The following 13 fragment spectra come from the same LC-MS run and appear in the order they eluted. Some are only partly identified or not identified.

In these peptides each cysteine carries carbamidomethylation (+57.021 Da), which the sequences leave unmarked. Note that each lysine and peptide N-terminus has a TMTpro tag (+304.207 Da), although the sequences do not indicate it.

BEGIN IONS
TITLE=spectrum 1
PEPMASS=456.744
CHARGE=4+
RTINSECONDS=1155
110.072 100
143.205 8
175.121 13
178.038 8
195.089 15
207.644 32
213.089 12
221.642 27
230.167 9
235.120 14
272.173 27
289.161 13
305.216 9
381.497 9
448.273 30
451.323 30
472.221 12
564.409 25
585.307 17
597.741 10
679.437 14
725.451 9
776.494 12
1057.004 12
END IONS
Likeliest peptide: no confident match

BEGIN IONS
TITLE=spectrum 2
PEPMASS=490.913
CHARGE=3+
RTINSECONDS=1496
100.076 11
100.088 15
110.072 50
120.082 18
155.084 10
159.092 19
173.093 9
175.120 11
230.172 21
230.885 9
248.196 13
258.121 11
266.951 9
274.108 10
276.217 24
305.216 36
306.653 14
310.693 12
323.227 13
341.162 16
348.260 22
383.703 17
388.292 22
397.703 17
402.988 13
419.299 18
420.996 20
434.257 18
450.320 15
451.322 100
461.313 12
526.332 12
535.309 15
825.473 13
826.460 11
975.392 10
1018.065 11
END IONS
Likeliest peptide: none found

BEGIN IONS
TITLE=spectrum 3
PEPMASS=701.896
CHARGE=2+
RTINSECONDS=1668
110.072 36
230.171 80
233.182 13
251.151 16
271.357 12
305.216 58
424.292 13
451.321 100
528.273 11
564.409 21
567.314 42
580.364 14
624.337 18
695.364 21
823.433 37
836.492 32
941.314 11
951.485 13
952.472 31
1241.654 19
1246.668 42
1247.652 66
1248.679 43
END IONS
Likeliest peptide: FDGAQEK
Probability: 0.85
Fragment annotation: {"305.216": "tag ion", "424.292": "a1", "451.321": "y1", "567.314": "b2", "580.364": "y2", "624.337": "b3", "695.364": "b4", "823.433": "b5", "836.492": "y5", "952.472": "b6"}

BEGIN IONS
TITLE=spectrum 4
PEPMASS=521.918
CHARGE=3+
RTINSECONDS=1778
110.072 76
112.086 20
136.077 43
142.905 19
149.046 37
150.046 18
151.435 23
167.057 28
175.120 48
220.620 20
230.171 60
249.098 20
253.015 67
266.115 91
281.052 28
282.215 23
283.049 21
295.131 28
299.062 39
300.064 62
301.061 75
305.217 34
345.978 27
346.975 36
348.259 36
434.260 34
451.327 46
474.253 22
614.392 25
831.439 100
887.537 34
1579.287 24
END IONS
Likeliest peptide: unknown

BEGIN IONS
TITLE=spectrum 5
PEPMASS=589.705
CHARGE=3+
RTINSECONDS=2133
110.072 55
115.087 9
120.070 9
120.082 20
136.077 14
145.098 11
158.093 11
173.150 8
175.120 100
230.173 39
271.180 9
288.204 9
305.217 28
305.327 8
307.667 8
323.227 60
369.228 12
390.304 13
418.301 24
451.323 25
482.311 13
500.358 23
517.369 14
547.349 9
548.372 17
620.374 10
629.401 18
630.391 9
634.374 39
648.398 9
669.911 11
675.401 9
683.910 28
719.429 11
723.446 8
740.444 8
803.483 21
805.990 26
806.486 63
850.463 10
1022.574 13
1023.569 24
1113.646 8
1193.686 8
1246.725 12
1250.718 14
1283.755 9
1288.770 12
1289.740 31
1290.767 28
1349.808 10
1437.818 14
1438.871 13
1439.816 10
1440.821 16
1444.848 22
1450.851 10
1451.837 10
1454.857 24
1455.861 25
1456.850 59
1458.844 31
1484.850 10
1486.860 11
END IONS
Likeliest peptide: LRVLLSHQDLLR
Probability: 0.30
Fragment annotation: {"110.072": "H immonium", "158.093": "y1-NH3", "175.120": "y1", "271.180": "y2-NH3", "288.204": "y2", "305.217": "tag ion", "390.304": "a1", "418.301": "b1", "675.401": "y11^2+", "683.910": "b9^2+", "740.444": "b10^2+", "850.463": "y7-H2O", "1193.686": "y10", "1349.808": "y11"}

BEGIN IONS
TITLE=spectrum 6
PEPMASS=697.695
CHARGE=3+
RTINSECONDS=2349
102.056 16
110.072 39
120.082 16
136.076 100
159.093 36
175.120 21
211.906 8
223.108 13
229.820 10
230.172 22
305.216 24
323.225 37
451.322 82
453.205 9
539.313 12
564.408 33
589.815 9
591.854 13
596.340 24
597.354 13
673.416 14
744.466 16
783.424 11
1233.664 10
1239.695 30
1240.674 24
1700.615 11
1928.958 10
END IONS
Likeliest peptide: no peptide assigned

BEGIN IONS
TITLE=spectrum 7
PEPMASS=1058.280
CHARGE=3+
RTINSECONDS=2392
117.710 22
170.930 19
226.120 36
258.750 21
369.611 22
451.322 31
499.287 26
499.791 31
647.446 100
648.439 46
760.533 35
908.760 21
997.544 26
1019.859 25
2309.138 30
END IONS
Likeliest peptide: not identified

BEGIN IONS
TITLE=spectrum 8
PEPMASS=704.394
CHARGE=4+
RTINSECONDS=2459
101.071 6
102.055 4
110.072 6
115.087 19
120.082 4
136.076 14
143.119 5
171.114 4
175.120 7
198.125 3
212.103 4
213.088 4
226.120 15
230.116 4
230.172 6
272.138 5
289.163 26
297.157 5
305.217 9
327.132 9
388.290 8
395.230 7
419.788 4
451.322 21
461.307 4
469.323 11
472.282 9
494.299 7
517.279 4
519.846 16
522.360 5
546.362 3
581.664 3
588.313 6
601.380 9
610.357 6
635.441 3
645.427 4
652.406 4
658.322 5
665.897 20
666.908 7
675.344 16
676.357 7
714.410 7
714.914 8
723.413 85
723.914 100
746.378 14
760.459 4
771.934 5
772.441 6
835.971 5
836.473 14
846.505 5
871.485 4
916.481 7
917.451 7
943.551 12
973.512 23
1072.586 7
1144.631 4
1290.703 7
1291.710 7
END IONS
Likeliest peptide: no peptide assigned

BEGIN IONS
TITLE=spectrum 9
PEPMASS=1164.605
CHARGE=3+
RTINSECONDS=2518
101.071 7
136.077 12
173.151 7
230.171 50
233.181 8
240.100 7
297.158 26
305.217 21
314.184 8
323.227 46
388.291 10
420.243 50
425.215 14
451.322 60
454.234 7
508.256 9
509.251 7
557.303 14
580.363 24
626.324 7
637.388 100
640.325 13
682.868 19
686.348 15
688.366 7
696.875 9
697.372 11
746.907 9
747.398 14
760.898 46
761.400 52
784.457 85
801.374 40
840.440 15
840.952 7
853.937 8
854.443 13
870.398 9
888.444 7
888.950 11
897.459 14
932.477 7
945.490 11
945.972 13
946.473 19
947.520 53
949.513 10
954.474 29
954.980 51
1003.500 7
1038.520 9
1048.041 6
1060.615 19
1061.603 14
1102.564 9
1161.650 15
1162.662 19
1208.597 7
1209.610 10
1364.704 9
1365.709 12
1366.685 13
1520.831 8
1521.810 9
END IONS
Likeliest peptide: not identified

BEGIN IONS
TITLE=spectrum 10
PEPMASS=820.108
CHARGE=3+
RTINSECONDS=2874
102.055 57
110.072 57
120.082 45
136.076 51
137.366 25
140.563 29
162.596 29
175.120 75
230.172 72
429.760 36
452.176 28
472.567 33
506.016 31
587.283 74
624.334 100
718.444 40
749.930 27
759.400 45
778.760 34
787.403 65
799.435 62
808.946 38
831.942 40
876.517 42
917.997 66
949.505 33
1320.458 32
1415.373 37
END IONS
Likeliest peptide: FGDPLDYKDVIPEADR
Probability: 0.75
Fragment annotation: {"102.055": "E immonium", "120.082": "F immonium", "136.076": "Y immonium", "175.120": "y1", "587.283": "y5", "624.334": "b3", "799.435": "y7", "917.997": "y13^2+", "949.505": "b6"}

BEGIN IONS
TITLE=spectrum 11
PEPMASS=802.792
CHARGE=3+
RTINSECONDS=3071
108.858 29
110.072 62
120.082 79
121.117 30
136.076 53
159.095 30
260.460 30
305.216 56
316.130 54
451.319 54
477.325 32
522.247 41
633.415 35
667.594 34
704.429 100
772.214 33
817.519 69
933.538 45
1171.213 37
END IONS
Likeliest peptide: not identified

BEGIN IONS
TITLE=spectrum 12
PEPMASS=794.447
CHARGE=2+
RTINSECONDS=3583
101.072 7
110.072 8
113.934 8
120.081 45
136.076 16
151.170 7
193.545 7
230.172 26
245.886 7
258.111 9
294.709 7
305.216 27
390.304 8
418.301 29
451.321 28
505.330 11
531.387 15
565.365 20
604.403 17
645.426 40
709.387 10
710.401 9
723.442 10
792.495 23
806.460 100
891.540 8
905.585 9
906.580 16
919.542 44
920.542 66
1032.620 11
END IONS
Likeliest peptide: none found

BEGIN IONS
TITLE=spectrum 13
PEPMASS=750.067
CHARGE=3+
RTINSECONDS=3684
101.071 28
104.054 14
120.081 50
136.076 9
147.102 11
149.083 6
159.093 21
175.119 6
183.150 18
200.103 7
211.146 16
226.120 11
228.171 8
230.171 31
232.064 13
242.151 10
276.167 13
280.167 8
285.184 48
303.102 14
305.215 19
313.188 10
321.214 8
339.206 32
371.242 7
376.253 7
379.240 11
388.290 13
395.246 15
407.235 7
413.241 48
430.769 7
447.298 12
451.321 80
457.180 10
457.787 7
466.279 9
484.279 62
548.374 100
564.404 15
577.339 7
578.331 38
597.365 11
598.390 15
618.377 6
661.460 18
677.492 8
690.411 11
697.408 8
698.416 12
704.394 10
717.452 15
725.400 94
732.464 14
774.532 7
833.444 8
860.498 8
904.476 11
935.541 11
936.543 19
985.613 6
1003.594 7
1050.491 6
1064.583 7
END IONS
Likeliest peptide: no reliable match

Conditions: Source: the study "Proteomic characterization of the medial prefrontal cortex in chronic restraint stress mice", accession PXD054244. Taxon: Mus musculus. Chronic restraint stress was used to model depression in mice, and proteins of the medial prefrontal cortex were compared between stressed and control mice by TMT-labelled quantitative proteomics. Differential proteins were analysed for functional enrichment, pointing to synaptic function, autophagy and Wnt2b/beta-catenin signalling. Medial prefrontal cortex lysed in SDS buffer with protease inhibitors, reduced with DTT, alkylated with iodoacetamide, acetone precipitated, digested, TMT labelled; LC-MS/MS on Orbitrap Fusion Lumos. The sample: material: medial prefrontal cortex. The proteins underwent trypsin digestion. Instrument | Orbitrap Fusion Lumos.